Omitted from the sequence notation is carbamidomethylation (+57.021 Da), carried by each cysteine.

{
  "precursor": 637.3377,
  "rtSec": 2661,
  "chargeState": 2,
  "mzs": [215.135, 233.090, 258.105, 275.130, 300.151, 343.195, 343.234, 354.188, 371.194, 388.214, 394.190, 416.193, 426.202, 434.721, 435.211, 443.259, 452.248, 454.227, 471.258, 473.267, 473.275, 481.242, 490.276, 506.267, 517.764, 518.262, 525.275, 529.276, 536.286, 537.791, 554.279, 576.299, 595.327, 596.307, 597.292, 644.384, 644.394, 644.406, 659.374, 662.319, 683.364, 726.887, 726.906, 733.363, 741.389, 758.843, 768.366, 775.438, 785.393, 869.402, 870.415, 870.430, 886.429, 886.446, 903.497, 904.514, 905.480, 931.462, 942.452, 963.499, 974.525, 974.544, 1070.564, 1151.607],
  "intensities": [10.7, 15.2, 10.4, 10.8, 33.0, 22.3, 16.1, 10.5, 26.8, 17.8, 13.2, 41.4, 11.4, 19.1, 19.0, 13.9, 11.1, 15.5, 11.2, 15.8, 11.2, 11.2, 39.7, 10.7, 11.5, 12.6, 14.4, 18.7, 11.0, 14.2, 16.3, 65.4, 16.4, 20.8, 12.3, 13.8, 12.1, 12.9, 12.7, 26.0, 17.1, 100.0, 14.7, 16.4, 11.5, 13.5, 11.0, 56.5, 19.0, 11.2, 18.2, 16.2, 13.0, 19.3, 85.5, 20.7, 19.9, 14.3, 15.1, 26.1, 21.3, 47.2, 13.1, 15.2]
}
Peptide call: GELAQMTSIVPK [highly likely] or GEIAQMTSIVPK [less likely]
I/L variants: identical fragment masses.
Monoisotopic mass: 1272.6748 Da
Mass error: -10.9 ppm
Precursor neutral mass: 1272.661 Da
Fragment matches for the leading candidate: y(3) +VPK 343.234, y(6) +TSI 644.394, y(7) +M 775.438, y(8) +Q 903.497, y(8)(2+) 452.248, y(9) +A 974.525, b(3) +GEL 300.151, b(4) +A 371.194, b(9) 931.462, b(5)-H2O 481.242, a(4) 343.195

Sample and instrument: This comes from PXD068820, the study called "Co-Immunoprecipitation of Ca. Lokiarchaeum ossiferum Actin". Sample origin: Candidatus Lokiarchaeum ossiferum. Sample conditions: material: formaldehyde-crosslinked cell lysate; treatment: anti-Lokiactin antibody pull-down; extract: immunoprecipitation, on-bead digest. Enzyme used for proteolysis: trypsin. MS instrument: timsTOF HT.